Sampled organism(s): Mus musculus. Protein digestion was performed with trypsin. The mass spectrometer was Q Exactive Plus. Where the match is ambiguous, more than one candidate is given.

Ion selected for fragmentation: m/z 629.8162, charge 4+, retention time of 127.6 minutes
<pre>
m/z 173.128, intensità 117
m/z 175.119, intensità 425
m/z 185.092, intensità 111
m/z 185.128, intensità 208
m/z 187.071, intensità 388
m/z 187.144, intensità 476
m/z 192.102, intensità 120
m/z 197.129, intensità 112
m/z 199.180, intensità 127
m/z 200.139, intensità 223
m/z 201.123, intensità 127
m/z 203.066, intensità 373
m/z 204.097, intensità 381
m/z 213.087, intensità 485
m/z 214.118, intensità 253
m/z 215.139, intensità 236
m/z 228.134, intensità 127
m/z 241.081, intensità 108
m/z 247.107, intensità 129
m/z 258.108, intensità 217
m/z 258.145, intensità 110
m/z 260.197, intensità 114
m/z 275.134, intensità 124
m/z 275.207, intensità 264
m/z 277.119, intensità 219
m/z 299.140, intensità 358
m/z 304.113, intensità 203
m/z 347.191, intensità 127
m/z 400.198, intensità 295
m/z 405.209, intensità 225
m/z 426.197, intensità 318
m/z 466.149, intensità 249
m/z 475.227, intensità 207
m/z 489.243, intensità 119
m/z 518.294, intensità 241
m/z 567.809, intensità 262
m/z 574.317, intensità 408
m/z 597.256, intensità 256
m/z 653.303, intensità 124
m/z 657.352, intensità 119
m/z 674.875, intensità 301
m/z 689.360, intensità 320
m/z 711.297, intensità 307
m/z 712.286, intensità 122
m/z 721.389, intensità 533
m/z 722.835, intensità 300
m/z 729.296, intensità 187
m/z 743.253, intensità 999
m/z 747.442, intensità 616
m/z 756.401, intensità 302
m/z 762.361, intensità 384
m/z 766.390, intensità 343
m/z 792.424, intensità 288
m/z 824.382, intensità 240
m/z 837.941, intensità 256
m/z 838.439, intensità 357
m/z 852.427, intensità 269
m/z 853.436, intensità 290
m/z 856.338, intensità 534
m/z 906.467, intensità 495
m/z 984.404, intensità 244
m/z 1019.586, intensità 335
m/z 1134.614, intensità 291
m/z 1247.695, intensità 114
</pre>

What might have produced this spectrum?
SDTPDVNIYYTLDGSKPDFLKK
Confidence: 90%

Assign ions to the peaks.
275.207 is y2, 747.442 is y6, 1019.586 is y9, 1134.614 is y10, 567.809 is y10++, 1247.695 is y11, 674.875 is y12++, 756.401 is y13++, 837.941 is y14++, 203.066 is b2, 304.113 is b3, 729.296 is b7, 711.297 is b7-H2O, 824.382 is b8-H2O, 426.197 is PDVN internal, 838.439 is y14++ M+1

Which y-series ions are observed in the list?
y2, y6, y9, y10, y11, y12, y13 and y14.

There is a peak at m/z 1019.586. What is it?
The peak at m/z 1019.586 is assigned to y9, which represents the last 9 residues (GSKPDFLKK), charge 1+.

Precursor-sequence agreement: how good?
The theoretical m/z is 629.8193, which gives an error of -5.0 ppm.